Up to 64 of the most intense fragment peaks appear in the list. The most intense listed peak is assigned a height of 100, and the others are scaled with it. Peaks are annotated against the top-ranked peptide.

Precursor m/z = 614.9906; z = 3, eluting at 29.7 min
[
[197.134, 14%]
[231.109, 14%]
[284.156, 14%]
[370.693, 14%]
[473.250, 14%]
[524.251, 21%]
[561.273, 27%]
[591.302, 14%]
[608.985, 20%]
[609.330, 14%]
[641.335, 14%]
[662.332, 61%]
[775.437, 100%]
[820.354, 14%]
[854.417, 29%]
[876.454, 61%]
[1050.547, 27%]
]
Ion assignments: 662.332: y6, 876.454: y8 +TL, 609.330: y12^2+, 854.417: b9, 1050.547: b11-H2O, 608.985: prec-H2O^3+
Assignment: ALAQQNGGNITLTEDVAK
Reliability: 0.60
Not ruled out: none close
Neutral mass: 1841.950 Da

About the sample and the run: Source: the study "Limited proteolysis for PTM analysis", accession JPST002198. enzyme=trypsin. The instrument used was TripleTOF 5600.